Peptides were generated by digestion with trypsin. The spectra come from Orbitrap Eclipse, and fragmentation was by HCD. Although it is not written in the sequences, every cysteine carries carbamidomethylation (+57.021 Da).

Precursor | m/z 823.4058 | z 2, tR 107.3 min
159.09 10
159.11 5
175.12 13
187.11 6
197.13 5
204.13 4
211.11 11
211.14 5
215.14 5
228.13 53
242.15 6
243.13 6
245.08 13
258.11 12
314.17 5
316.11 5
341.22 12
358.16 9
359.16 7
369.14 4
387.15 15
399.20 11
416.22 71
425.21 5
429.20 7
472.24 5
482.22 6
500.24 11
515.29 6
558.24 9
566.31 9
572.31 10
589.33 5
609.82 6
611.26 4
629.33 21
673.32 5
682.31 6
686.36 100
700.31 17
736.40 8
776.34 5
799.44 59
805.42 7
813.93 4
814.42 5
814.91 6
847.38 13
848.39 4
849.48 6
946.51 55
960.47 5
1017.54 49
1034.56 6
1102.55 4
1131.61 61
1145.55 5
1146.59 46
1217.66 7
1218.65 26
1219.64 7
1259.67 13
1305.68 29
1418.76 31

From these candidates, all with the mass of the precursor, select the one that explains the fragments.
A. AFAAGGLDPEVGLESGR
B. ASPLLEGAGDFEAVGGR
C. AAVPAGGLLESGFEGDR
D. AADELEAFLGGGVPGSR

The answer is AADELEAFLGGGVPGSR, option D. Matched b and y ions: 2 for A, 1 for B, 2 for C and 17 for D.

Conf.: near certain
Peak labels: y1 (175.12) | internal VP (197.13) | internal EL-CO (215.14) | internal EL (243.13) | internal DE (245.08) | b3 (258.11) | internal LEA (314.17) | internal ADE (316.11) | internal DEL (358.16) | a4 (359.16) | b4-H2O (369.14) | b4 (387.15) | y4-NH3 (399.20) | y4 (416.22) | internal ADEL (429.20) | a5 (472.24) | b5-H2O (482.22) | b5 (500.24) | y5 (515.29) | y6 (572.31) | b6-H2O (611.26) | y7 (629.33) | b7-H2O (682.31) | y8 (686.36) | b7 (700.31) | y9 (799.44) | prec-H2O^2 (814.42) | prec-NH3^2 (814.91) | b8 (847.38) | y10 (946.51) | b9 (960.47) | y11 (1017.54) | y12 (1146.59) | y13 (1259.67)
Probable co-eluting peptide: VQLSSPGQLFTALER/2 at m/z 823.45, with b2 (228.13) | b3 (341.22) | y5 (589.33) | y6 (736.40) | y7 (849.48) | y9 (1034.56) | y10 (1131.61) | y12 (1305.68) | y13 (1418.76)